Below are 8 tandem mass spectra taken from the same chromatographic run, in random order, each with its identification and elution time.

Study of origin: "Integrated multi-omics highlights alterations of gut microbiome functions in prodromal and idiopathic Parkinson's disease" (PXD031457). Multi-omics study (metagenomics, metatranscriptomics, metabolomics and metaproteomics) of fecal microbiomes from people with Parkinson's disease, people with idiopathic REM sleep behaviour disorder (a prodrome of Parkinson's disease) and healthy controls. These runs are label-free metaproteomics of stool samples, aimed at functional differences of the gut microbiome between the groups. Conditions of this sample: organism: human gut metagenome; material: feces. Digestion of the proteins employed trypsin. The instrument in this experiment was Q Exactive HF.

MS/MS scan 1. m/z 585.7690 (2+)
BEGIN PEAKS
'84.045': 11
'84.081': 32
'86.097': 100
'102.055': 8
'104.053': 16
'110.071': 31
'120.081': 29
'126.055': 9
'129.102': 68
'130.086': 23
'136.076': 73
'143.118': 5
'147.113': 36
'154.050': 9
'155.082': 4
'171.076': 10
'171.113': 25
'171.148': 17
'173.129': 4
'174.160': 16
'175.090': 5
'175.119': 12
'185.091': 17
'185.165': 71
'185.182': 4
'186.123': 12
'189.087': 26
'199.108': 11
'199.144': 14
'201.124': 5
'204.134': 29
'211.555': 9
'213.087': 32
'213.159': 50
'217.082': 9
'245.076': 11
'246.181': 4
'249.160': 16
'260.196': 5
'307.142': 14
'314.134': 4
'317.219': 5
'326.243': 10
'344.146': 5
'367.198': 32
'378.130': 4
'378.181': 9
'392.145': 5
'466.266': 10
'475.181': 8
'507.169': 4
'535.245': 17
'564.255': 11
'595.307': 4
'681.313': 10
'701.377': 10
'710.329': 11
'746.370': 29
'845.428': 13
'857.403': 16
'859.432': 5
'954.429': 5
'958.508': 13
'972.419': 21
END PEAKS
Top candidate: TPDFDEVYGK
Certainty: 99%
Competing matches: none in contention
Fragment annotation: 84.05 (immonium E-H2O); 84.08 (immonium K-NH3); 102.06 (immonium E); 120.08 (immonium F); 129.10 (y1-H2O); 130.09 (y1-NH3); 136.08 (immonium Y); 147.11 (y1); 171.11 (a2); 186.12 (y2-H2O); 199.11 (b2); 204.13 (y2); 314.13 (b3); 344.15 (internal DEV); 367.20 (y3); 378.13 (internal DFD); 392.15 (internal FDE); 466.27 (y4); 475.18 (internal PDFD); 507.17 (internal DFDE); 535.25 (y9²⁺); 595.31 (y5); 710.33 (y6); 857.40 (y7); 954.43 (y8-H2O); 972.42 (y8)
Recorded at 60.4 min

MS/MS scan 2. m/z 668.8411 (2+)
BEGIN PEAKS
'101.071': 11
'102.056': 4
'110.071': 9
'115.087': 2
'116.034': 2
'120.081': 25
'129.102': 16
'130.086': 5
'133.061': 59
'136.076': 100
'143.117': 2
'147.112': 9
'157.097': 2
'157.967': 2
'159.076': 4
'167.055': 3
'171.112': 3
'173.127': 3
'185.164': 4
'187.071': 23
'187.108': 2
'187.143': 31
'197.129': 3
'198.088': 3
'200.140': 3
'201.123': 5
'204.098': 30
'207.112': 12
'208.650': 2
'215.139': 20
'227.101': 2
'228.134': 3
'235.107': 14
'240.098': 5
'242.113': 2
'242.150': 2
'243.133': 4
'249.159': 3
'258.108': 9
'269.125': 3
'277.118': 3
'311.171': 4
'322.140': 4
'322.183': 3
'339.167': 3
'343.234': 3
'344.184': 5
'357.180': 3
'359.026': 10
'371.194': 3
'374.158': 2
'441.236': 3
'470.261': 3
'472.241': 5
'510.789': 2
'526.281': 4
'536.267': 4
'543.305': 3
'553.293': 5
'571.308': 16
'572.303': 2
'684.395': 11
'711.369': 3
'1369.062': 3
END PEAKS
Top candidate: TLEQVIQSAYAN
Certainty: 99%
Competing matches: none in contention
Fragment annotation: 101.07 (immonium Q); 102.06 (immonium E); 116.03 (y1-NH3); 133.06 (y1); 136.08 (immonium Y); 159.08 (internal SA); 187.07 (y2-NH3); 187.14 (a2); 197.13 (b2-H2O); 200.14 (internal QV-CO); 204.10 (y2); 207.11 (internal AY-CO); 215.14 (b2); 228.13 (internal QV); 235.11 (internal AY); 240.10 (internal EQ-H2O); 242.15 (internal IQ); 243.13 (internal LE); 258.11 (internal EQ); 322.14 (internal SAY); 344.18 (b3); 371.19 (internal LEQ); 470.26 (internal LEQV); 472.24 (b4); 553.29 (b5-H2O); 571.31 (b5); 684.40 (b6)
Recorded at 90.9 min

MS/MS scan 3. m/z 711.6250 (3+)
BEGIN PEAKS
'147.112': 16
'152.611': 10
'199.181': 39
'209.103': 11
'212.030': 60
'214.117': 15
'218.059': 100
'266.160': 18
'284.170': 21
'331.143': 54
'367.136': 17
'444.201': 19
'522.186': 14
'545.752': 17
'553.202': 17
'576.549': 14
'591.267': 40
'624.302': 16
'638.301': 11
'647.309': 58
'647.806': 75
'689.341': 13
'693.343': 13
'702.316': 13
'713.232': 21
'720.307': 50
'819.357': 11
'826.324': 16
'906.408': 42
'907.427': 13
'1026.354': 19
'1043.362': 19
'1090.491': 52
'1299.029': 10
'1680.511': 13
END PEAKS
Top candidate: C[Carbamidomethyl]GIC[Carbamidomethyl]GEHGGDPSSVEFC[Carbamidomethyl]HK
Certainty: 99%
Competing matches: none in contention
Fragment annotation: 147.11 (y1); 218.06 (b2); 266.16 (y2-H2O); 284.17 (y2); 331.14 (b3); 367.14 (internal HGGD); 444.20 (y3); 522.19 (b10²⁺); 545.75 (y9²⁺); 591.27 (y4); 720.31 (y5); 906.41 (y7); 1043.36 (b10); 1090.49 (y9)
Recorded at 50.4 min

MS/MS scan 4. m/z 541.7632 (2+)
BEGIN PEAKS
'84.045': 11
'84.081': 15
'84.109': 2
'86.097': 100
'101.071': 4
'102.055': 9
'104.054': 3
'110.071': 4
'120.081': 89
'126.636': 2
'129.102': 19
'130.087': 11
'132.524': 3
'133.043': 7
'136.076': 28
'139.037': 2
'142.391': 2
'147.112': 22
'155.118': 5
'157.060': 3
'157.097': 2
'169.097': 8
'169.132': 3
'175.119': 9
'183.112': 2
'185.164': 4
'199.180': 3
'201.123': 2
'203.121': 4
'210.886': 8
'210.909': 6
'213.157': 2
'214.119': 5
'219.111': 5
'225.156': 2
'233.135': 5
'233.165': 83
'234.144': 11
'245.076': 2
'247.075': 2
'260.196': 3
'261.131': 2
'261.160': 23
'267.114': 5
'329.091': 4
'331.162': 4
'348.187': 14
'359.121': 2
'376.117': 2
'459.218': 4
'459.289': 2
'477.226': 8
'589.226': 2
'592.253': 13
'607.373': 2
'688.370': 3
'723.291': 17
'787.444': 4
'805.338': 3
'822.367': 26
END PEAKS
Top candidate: FIVMDENSK
Certainty: 99%
Competing matches: none in contention
Fragment annotation: 84.05 (immonium E-H2O); 84.08 (immonium K-NH3); 86.10 (immonium L/I); 102.06 (immonium E); 104.05 (immonium M); 120.08 (immonium F); 129.10 (y1-H2O); 130.09 (y1-NH3); 147.11 (y1); 233.17 (a2); 234.14 (y2); 245.08 (internal DE); 247.08 (internal MD); 261.16 (b2); 331.16 (y3-NH3); 348.19 (y3); 359.12 (internal DEN); 376.12 (internal MDE); 459.22 (y4-H2O); 477.23 (y4); 592.25 (y5); 723.29 (y6); 805.34 (y7-NH3); 822.37 (y7)
Recorded at 50.5 min

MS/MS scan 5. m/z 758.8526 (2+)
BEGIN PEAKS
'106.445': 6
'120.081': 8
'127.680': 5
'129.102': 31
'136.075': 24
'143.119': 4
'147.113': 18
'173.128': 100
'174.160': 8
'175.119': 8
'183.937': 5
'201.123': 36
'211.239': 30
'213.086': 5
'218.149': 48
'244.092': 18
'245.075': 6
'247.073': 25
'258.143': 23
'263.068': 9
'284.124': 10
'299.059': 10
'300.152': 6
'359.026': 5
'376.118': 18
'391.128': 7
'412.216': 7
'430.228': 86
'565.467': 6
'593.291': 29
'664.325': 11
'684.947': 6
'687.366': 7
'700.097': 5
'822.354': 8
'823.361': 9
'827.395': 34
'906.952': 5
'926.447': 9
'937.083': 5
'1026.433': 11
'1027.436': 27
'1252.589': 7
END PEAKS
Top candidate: SIGADM[Oxidation]VYAYPDAK
Certainty: 99%
Competing matches: none in contention
Fragment annotation: 129.10 (y1-H2O); 136.08 (immonium Y); 147.11 (y1); 173.13 (a2); 201.12 (b2); 213.09 (internal PD); 218.15 (y2); 244.09 (internal GAD); 258.14 (b3); 263.07 (internal DM[Oxidation]); 284.12 (internal PDA); 391.13 (internal GADM[Oxidation]); 412.22 (y4-H2O); 430.23 (y4); 593.29 (y5); 664.33 (y6); 827.40 (y7); 926.45 (y8)
Recorded at 60.2 min

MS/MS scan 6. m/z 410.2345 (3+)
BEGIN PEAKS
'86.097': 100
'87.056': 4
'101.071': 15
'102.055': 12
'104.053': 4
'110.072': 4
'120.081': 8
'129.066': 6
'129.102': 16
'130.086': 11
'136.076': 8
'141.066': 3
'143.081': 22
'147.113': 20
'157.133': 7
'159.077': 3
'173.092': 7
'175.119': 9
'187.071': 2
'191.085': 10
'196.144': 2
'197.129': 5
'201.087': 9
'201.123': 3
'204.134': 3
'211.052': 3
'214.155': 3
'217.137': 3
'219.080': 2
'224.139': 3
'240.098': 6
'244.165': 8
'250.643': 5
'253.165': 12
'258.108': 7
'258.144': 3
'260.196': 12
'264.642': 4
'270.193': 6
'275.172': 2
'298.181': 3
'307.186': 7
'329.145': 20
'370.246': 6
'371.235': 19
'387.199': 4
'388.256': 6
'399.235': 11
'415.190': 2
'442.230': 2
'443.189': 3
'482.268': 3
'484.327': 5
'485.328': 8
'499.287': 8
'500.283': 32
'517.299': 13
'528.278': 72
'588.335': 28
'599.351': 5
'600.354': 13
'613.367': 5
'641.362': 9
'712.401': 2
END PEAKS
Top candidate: LREEIAEQIK
Certainty: 99%
Competing matches: none in contention
Fragment annotation: 86.10 (immonium L/I); 101.07 (immonium Q); 102.06 (immonium E); 129.10 (y1-H2O); 130.09 (y1-NH3); 147.11 (y1); 173.09 (internal AE-CO); 201.09 (internal AE); 240.10 (internal EQ-H2O); 253.17 (b2-NH3); 258.11 (internal EQ); 260.20 (y2); 264.64 (b4²⁺); 270.19 (b2); 329.15 (internal AEQ); 370.25 (y3-H2O); 388.26 (y3); 399.24 (b3); 415.19 (internal REE); 442.23 (internal IAEQ); 499.29 (y4-H2O); 500.28 (a4); 517.30 (y4); 528.28 (b4); 588.34 (y5); 613.37 (a5); 641.36 (b5); 712.40 (b6)
Recorded at 48.5 min

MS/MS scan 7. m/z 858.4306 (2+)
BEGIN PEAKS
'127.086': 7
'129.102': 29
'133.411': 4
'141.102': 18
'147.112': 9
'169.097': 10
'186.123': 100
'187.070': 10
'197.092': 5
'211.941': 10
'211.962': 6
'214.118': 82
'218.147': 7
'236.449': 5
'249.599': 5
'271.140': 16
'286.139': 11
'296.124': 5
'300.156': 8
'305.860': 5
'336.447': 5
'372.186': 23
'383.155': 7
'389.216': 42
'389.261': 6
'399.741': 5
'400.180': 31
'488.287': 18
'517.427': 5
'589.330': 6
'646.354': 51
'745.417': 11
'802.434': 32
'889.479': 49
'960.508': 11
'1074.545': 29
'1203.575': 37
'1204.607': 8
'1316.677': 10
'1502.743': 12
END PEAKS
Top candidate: NVGEIENASGVGTVGNAK
Certainty: 99%
Competing matches: none in contention
Fragment annotation: 129.10 (y1-H2O); 147.11 (y1); 186.12 (a2); 187.07 (internal GE); 197.09 (b2-NH3); 214.12 (b2); 218.15 (y2); 271.14 (b3); 286.14 (internal VGE); 300.16 (internal GEI); 372.19 (y4-NH3); 383.16 (b4-NH3); 389.22 (y4); 400.18 (b4); 488.29 (y5); 589.33 (y6); 646.35 (y7); 745.42 (y8); 802.43 (y9); 889.48 (y10); 960.51 (y11); 1074.55 (y12); 1203.58 (y13); 1316.68 (y14); 1502.74 (y16)
Recorded at 55.1 min

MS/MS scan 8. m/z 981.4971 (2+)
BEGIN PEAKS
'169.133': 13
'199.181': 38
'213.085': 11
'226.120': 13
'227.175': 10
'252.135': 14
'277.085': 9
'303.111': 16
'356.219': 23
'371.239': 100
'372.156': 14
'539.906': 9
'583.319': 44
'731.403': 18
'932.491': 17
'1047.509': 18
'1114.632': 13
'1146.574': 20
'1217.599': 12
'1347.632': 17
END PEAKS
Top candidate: IIELM[Oxidation]EAVDSYVPDPVR
Certainty: 99%
Competing matches: none in contention
Fragment annotation: 199.18 (a2); 213.09 (internal PD); 227.18 (b2); 277.09 (internal M[Oxidation]E); 356.22 (b3); 371.24 (y3); 583.32 (y5); 932.49 (y8); 1047.51 (y9); 1146.57 (y10); 1217.60 (y11)
Recorded at 106.5 min